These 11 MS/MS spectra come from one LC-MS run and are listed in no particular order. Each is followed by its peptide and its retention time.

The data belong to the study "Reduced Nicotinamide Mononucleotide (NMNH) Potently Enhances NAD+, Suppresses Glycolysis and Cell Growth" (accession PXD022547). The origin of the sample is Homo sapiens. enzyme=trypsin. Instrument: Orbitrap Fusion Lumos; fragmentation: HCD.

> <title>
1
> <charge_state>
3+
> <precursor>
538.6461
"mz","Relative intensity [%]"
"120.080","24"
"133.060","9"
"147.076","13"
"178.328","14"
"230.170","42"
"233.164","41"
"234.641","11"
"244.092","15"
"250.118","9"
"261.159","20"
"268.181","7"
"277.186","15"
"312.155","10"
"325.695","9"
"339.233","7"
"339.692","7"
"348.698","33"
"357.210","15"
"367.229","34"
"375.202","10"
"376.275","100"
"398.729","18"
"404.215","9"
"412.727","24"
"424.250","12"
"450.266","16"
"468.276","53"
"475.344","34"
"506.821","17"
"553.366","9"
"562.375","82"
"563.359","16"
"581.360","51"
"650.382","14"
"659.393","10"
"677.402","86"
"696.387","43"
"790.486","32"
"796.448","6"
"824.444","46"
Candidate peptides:
* [+229.1629]-HTLN[+0.9840]QIDSVK[+229.1629]	99%
Annotation:
230.170 intact tag
234.641 b2^2+
244.092 N[+0.9840]Q internal
339.233 a1
339.692 b4-18^2+
348.698 b4^2+
367.229 b1
376.275 y1
404.215 b5-17^2+
412.727 b5^2+
450.266 b2-18
468.276 b2
475.344 y2
553.366 a3
562.375 y3
581.360 b3
659.393 y4-18
677.402 y4
696.387 b4
790.486 y5
796.448 a5
824.444 b5
Retention time: 37.2 min

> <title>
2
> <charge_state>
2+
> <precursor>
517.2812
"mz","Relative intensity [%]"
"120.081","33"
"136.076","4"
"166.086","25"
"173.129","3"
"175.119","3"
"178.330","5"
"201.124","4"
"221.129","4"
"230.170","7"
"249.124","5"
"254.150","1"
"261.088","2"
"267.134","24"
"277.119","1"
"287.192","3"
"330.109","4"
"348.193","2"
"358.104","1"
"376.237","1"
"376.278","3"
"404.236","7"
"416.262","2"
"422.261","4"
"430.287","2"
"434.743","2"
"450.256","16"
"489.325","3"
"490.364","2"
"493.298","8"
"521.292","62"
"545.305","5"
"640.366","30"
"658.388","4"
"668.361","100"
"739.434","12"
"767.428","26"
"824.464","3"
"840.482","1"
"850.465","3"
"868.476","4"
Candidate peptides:
* [+229.1629]-GYAFVTF	99%
Annotation:
120.081 imm F
136.076 imm Y
166.086 y1
173.129 VT-28 internal
201.124 VT internal
230.170 intact tag
249.124 y2-18
267.134 y2
287.192 b1
348.193 y3-18
422.261 a2
450.256 b2
493.298 a3
521.292 b3
640.366 a4
668.361 b4
739.434 a5
767.428 b5
840.482 a6
850.465 b6-18
868.476 b6
Retention time: 83.8 min

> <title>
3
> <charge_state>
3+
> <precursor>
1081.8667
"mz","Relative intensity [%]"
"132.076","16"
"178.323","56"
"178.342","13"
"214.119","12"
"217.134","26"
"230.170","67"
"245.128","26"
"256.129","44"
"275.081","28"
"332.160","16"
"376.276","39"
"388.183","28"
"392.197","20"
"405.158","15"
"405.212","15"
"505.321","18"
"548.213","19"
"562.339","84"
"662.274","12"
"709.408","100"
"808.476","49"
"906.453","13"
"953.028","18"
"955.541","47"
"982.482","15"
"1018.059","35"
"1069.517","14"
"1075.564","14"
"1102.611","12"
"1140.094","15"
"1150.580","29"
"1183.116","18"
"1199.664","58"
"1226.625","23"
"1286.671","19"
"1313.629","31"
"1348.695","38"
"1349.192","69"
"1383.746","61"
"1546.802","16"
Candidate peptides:
* SSVNC[+57.0215]PFSSQDMK[+229.1629]YPSPFFVFGEK[+229.1629]	99%
Annotation:
214.119 VN internal
217.134 PF-28 internal
230.170 intact tag
245.128 PF internal
256.129 b3-18
275.081 NC[+57.0215] internal
332.160 PFS internal
376.276 y1
388.183 b4
392.197 PFF internal
405.158 C[+57.0215]PF internal
505.321 y2
548.213 b5
562.339 y3
662.274 PFSSQD internal
709.408 y4
808.476 y5
955.541 y6
1018.059 y13^2+
1075.564 y14^2+
1102.611 y7
1183.116 y16^2+
1199.664 y8
1226.625 y17^2+
1348.695 y19^2+
1349.192 y19^2+ iso1
1383.746 y10
1546.802 y11
Retention time: 86.8 min

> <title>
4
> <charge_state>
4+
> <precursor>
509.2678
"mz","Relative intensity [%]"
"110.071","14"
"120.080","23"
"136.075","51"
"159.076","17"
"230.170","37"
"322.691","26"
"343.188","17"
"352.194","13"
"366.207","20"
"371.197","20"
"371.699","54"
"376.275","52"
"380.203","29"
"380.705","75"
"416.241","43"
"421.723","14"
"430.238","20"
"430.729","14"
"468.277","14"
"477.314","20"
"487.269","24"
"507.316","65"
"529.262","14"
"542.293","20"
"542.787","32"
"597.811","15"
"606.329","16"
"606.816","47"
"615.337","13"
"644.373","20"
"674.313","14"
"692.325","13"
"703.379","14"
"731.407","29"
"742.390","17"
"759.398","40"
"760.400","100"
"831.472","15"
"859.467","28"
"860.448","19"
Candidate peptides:
* LGTQEYLQQLESHMK[+229.1629]	99%
Annotation:
110.071 imm H
136.075 imm Y
159.076 GT internal
230.170 intact tag
322.691 y3^2+
366.207 y4^2+
376.275 y1
421.723 y5-18^2+
430.729 y5^2+
487.269 y6^2+
507.316 y2
529.262 b5
542.293 y7-18^2+
542.787 y7-17^2+
606.329 y8-18^2+
606.816 y8-17^2+
644.373 y3
674.313 b6-18
692.325 b6
731.407 y4
860.448 y5
Retention time: 63.0 min

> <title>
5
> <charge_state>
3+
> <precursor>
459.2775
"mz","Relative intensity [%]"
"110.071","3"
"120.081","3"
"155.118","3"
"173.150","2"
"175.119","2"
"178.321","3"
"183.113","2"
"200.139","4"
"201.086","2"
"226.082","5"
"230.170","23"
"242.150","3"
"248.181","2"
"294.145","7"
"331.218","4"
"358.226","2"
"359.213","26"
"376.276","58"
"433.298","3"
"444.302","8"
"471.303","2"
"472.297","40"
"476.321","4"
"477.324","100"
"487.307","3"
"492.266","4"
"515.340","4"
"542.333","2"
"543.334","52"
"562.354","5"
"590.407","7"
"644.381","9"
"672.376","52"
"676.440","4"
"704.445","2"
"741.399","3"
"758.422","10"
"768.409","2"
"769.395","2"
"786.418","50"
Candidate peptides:
* [+229.1629]-EIAENITK[+229.1629]	99%
Annotation:
201.086 AE internal
230.170 intact tag
331.218 a1
359.213 b1
376.276 y1
444.302 a2
472.297 b2
477.324 y2
515.340 a3
543.334 b3
590.407 y3
644.381 a4
672.376 b4
704.445 y4
758.422 a5
768.409 b5-18
769.395 b5-17
786.418 b5
Retention time: 42.6 min

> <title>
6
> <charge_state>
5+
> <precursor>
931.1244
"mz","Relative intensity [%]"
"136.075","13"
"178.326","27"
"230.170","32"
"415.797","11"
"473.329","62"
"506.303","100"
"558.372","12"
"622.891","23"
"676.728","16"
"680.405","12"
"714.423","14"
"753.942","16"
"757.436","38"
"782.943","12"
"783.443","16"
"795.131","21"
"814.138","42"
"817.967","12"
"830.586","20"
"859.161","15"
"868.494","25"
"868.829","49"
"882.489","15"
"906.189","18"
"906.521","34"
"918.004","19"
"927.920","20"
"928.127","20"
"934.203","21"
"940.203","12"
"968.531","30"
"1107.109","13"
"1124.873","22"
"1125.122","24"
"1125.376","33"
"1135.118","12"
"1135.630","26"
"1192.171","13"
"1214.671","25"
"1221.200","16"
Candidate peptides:
* [+229.1629]-TAHK[+229.1629]N[+0.9840]GSTLK[+229.1629]ETAIELGYLTAEQFDEWVK[+229.1629]PK[+229.1629]	95%
Annotation:
136.075 imm Y
230.170 intact tag
415.797 y3^2+
473.329 y2
506.303 b5^2+
558.372 y5^2+
622.891 y6^2+
676.728 b13^3+
680.405 y7^2+
714.423 b14^3+
753.942 y8^2+
757.436 b15^3+
795.131 b16^3+
814.138 b17^3+
817.967 y9^2+
830.586 y3
868.494 b18^3+
868.829 b18^3+ iso1
882.489 y10^2+
906.189 b19^3+
906.521 b19^3+ iso1
918.004 y11^2+
968.531 y12^2+
1135.118 y15^2+
Retention time: 102.7 min

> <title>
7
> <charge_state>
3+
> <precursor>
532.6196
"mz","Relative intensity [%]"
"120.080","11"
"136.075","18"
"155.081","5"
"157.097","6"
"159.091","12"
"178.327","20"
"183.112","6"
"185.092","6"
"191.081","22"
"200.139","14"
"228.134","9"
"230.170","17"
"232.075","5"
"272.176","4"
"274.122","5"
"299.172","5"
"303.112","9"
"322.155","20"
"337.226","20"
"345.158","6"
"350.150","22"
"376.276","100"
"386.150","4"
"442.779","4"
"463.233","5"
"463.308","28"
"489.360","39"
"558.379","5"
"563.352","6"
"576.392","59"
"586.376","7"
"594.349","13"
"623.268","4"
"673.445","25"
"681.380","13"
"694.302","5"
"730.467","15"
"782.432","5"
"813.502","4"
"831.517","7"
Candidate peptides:
* YWLC[+57.0215]AATGPSIK[+229.1629]	99%
Annotation:
136.075 imm Y
155.081 GP internal
157.097 PS-28 internal
159.091 imm W
185.092 PS internal
230.170 intact tag
232.075 C[+57.0215]A internal
274.122 LC[+57.0215] internal
303.112 C[+57.0215]AA internal
322.155 a2
337.226 y4^2+
345.158 LC[+57.0215]A internal
350.150 b2
376.276 y1
442.779 y7-18^2+
463.233 b3
489.360 y2
558.379 y3-18
576.392 y3
623.268 b4
673.445 y4
694.302 b5
730.467 y5
813.502 y6-18
831.517 y6
Retention time: 59.7 min

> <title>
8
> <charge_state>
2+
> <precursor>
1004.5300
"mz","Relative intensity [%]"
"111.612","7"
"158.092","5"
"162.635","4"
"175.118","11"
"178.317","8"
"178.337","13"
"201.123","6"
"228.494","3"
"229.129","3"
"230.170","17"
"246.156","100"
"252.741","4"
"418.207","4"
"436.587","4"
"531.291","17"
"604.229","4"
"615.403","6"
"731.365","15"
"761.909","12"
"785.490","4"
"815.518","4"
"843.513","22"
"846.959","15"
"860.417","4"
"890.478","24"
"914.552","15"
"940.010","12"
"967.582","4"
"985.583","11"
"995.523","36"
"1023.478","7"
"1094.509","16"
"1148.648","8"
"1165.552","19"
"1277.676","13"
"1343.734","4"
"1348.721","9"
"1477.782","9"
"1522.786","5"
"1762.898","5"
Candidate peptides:
* EVSGIK[+229.1629]AAYEAELGDAR	99%
Annotation:
158.092 y1-17
175.118 y1
201.123 a2
229.129 y2-17
230.170 intact tag
246.156 y2
418.207 y4
531.291 y5
615.403 SGIK[+229.1629] internal
731.365 y7
761.909 y12^2+
815.518 a6
843.513 b6
846.959 y14^2+
860.417 y8
890.478 y15^2+
914.552 b7
940.010 y16^2+
967.582 b8-18
985.583 b8
995.523 p-18^2+
1023.478 y9
1094.509 y10
1148.648 b9
1165.552 y11
1277.676 b10
1348.721 b11
1477.782 b12
1522.786 y12
1762.898 b15
Retention time: 52.0 min

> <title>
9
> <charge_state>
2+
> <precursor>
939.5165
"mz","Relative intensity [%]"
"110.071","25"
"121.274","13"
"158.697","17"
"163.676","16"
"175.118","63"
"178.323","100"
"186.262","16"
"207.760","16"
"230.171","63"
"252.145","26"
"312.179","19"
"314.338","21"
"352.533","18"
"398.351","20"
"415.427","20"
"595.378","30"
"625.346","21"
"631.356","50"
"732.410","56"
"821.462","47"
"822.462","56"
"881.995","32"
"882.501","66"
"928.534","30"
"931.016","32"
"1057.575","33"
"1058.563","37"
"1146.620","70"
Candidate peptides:
* DTGK[+229.1629]TPVEPEVAIHR	99%
Annotation:
110.071 imm H
175.118 y1
230.171 intact tag
312.179 y2
595.378 y5
631.356 b4
732.410 b5
821.462 y7
822.462 y13-18^2+
881.995 y14^2+
882.501 y14^2+ iso1
928.534 b7
931.016 p-17^2+
1057.575 b8
1146.620 y10
Retention time: 33.8 min

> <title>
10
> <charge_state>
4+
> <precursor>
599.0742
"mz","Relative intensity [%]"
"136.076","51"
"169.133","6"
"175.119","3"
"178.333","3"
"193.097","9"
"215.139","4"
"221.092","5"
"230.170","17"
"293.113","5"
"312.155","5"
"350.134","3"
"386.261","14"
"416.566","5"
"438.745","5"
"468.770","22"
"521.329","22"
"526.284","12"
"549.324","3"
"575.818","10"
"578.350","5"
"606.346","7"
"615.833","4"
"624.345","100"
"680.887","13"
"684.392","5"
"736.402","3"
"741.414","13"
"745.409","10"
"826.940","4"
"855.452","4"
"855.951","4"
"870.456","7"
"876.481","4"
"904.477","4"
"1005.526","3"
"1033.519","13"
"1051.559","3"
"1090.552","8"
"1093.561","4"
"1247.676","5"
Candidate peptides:
* YK[+229.1629]YGYEIPVDMLC[+57.0215]K[+229.1629]R	99%
Annotation:
136.076 imm Y
175.119 y1
193.097 YG-28 internal
221.092 YG internal
230.170 intact tag
293.113 YE internal
312.155 PVD internal
350.134 GYE internal
416.566 y8^3+
468.770 y5^2+
521.329 b2
526.284 y6^2+
575.818 y7^2+
578.350 K[+229.1629]YG internal
615.833 y8-17^2+
624.345 y8^2+
680.887 y9^2+
684.392 b3
736.402 y10-18^2+
741.414 b4
745.409 y10^2+
826.940 y11^2+
855.452 y12^2+
855.951 y12^2+ iso1
876.481 a5
904.477 b5
1005.526 a6
1033.519 b6
1051.559 y6
1247.676 y8
Retention time: 60.1 min

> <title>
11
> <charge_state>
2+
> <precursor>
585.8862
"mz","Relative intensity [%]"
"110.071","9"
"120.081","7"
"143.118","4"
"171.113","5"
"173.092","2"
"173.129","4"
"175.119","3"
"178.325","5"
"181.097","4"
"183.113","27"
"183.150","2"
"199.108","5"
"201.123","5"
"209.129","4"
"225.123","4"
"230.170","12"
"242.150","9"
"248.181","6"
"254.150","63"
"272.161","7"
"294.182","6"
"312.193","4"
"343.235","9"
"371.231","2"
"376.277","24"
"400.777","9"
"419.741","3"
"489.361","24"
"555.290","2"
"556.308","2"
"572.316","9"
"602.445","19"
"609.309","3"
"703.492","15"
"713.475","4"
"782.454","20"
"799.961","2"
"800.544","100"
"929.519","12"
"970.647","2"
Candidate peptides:
* VTAVPTLLK[+229.1629]	99%
Annotation:
143.118 AV-28 internal
171.113 AV internal
173.092 TA internal
173.129 a2
181.097 PT-18 internal
183.113 b2-18
199.108 PT internal
201.123 b2
230.170 intact tag
254.150 b3-18
272.161 b3
294.182 PTL-18 internal
312.193 PTL internal
343.235 a4
371.231 b4
376.277 y1
400.777 y5^2+
489.361 y2
602.445 y3
703.492 y4
800.544 y5
970.647 y7
Retention time: 50.9 min